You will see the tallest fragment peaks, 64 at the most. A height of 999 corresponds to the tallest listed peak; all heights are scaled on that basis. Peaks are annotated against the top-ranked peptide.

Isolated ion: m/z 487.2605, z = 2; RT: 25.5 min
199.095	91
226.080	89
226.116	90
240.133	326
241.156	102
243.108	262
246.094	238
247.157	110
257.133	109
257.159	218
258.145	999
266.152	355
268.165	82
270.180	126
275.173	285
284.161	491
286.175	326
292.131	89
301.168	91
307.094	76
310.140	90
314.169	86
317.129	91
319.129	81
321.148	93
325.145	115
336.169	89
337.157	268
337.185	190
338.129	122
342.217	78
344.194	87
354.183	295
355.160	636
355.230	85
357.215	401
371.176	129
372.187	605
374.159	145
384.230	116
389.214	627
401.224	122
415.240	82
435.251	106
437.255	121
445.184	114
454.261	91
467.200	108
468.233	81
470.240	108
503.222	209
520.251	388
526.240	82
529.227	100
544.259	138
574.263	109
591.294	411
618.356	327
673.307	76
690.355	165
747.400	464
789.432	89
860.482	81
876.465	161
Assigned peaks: 275.173 y(2) +QK | 389.214 y(3) +N | 520.251 y(4) +M | 591.294 y(5) +A | 690.355 y(6) +V | 789.432 y(7) +V | 876.465 y(8) +S | 284.161 b(3) +PSV | 454.261 b(5) +VA | 257.159 y(2)-H2O | 258.145 y(2)-NH3 | 372.187 y(3)-NH3 | 503.222 y(4)-NH3 | 574.263 y(5)-NH3 | 266.152 b(3)-H2O | 268.165 int. SVV-H2O | 270.180 int. VVA | 286.175 int. SVV | 317.129 int. AMN | 357.215 int. SVVA | 401.224 int. VVAM | 445.184 int. AMNQ
Putative IDs:
1) PSVVAMNQK (confidence 0.99)
Mods: none; Elemental formula: C41H72N12O13S; Calculated monoisotopic mass: 972.5063 Da; Error: +0.2 ppm; Intensity explained: 51%; Bond coverage: 7 of 8; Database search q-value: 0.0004; Precursor neutral mass: 972.506 Da; Stretches of unproven order: Q8-K9

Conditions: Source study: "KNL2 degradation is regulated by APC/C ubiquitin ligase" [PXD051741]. Source species: Arabidopsis thaliana. The sample: extract: IgG bead affinity purification, in-gel tryptic digest. The digesting enzyme was trypsin. Instrument: maXis.